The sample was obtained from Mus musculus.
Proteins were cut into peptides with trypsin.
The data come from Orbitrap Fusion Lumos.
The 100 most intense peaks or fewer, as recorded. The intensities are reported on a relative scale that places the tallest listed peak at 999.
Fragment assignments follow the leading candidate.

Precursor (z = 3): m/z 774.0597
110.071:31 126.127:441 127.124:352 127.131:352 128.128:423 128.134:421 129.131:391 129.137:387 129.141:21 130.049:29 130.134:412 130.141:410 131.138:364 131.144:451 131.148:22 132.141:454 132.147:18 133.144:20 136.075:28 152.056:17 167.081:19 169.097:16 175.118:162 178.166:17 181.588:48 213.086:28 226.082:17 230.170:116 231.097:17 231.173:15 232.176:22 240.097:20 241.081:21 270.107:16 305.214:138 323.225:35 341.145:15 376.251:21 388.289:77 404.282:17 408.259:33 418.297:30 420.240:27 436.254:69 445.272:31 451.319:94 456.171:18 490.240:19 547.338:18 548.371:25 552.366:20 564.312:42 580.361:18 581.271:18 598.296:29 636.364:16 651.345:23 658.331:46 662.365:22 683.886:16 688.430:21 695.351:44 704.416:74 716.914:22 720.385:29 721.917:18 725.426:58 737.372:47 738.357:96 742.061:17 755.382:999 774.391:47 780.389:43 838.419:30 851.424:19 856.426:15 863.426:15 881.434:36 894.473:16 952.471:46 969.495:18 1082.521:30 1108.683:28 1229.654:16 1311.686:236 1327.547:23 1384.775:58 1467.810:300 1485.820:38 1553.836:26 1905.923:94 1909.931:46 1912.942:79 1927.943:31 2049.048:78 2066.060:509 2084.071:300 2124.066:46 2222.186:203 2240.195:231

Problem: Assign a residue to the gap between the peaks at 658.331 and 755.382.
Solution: They sit 97.051 apart, and that matches proline (P) (residue mass 97.053).

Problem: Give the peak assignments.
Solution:
m/z 755.382: y6
m/z 132.141: reporter
m/z 131.144: reporter
m/z 126.127: reporter
m/z 128.128: reporter
m/z 128.134: reporter
m/z 130.134: reporter
m/z 130.141: reporter
m/z 129.131: reporter
m/z 129.137: reporter
m/z 131.138: reporter
m/z 127.131: reporter
m/z 127.124: reporter
m/z 1467.810: b8-H3PO4
m/z 175.118: y1
m/z 305.214: whole tag
m/z 738.357: y6-NH3
m/z 436.254: b1
m/z 1384.775: b7
m/z 737.372: y6-H2O
m/z 658.331: y5
m/z 952.471: b6
m/z 780.389: b4
m/z 564.312: b2
m/z 881.434: b5
m/z 408.259: a1
m/z 838.419: y7-H3PO4
m/z 651.345: b3
m/z 131.148: reporter
m/z 129.141: reporter
m/z 133.144: reporter
m/z 490.240: y3
m/z 132.147: reporter
m/z 581.271: int(PPAWE)
m/z 683.886: b7-H2O^2
m/z 863.426: b5-H2O

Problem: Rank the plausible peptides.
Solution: [TMTpro]-MQSETAK[TMTpro]T[Phospho]PPAWER, 0.98

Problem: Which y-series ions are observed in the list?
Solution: y1, y3, y5 and y6.